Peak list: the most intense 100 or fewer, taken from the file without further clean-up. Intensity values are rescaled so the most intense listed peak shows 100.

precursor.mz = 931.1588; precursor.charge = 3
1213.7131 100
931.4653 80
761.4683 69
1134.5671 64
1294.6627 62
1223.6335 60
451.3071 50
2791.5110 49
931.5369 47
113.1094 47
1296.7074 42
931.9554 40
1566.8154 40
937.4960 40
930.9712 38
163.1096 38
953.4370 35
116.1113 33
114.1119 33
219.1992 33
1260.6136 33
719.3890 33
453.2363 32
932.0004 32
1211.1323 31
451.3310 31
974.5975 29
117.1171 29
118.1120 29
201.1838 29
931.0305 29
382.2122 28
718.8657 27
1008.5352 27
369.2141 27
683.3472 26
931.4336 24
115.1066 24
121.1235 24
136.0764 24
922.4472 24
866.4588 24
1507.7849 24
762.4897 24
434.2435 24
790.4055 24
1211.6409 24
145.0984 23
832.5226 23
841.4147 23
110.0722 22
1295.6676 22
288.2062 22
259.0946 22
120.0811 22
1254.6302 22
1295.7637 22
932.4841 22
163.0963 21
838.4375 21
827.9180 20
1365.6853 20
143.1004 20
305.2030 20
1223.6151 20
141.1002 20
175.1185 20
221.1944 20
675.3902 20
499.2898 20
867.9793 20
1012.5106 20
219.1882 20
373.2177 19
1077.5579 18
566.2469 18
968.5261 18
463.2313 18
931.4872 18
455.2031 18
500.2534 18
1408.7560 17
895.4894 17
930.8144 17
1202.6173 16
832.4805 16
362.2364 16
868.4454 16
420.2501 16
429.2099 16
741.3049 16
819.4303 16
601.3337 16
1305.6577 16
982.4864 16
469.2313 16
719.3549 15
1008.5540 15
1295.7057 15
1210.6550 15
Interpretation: [iTRAQ8plex]-DVEAFAASGAAAAAAPAAAAAPAAAK[iTRAQ8plex] [good, 90%]
Formula: C109[13C]14H199N33[15N]2O38
Calculated monoisotopic mass: 2790.5126 Da
Intensity explained: 29%
Bonds covered: 11 of 25
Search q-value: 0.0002
Protein match: Dihydrolipoamide acetyltransferase component of pyruvate dehydrogenase complex (Ahy_A09g041529, A0A445BD08)
Residues: 217-242
Measured neutral mass: 2790.455 Da
Fragment matches: reporter at 113.1094 | reporter at 114.1119 | reporter at 115.1066 | reporter at 116.1113 | reporter at 117.1171 | reporter at 118.1120 | int PAAAA at 382.2122 | b4 at 719.3890 | y6 at 832.5226 | b5 at 866.4588 | b6 at 937.4960 | y8 at 974.5975 | b7 at 1008.5352 | b8-H2O at 1077.5579 | b9-H2O at 1134.5671 | y11 at 1213.7131 | b10 at 1223.6151 | b11 at 1294.6627 | b11 M+1 at 1295.6676 | b12 at 1365.6853 | b14 at 1507.7849 | precursor at 2791.5110

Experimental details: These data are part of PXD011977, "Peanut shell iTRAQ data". The sample derives from Arachis hypogaea. Sample conditions: run type: fraction series; material: shell; extract: high-pH reversed-phase peptide fraction; itraq channels: mixed treatment conditions. Peptides were produced with trypsin as the protease. Instrument used: TripleTOF 5600.